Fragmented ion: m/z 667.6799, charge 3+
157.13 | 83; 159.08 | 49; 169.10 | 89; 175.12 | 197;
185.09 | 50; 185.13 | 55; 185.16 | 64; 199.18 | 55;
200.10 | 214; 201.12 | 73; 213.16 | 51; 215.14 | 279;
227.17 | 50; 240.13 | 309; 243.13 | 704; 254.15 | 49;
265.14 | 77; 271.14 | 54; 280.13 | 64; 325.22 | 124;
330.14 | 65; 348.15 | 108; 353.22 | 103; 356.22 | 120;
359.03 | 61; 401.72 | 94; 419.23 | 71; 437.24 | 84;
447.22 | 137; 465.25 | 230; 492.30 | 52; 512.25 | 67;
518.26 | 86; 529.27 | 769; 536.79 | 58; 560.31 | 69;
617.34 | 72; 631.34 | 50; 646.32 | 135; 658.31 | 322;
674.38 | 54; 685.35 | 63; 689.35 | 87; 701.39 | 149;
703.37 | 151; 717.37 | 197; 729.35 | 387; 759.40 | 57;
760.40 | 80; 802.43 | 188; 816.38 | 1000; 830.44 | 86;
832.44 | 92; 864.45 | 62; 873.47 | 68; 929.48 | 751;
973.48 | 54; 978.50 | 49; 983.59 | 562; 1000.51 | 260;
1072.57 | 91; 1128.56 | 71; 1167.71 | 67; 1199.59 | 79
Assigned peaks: [(175.12, "y1"), (529.27, "y4"), (265.14, "y4++"), (658.31, "y5"), (729.35, "y6"), (816.38, "y7"), (929.48, "y8"), (1000.51, "y9"), (1128.56, "y10"), (1199.59, "y11"), (243.13, "b2"), (356.22, "b3"), (703.37, "b6"), (802.43, "b7"), (873.47, "b8"), (1072.57, "b10"), (512.25, "y4-NH3"), (685.35, "b6-H2O"), (215.14, "a2"), (157.13, "int AL-CO"), (159.08, "int SA"), (185.09, "int PS"), (185.13, "int AL"), (200.10, "int AQ"), (201.12, "int LS"), (271.14, "int AQA"), (330.14, "int PSY-H2O"), (348.15, "int PSY"), (447.22, "int PSYV"), (518.26, "int PSYVA")]
Likeliest peptide: IELPSYVAQALSAEPQER
Confidence: 0.99
Theoretical neutral mass: 2000.0215 Da | Bond coverage: 12 of 17 | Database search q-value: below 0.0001 | Order not fixed by the main ion series: I1-E2, P4-Y6, P15-E17

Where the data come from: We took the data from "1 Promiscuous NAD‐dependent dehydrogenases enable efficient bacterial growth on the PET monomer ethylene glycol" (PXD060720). Derived from Paracoccus denitrificans SD1. The sample: material: cells. The digesting enzyme was trypsin. Instrument: Orbitrap Exploris 480 (fragmentation by HCD).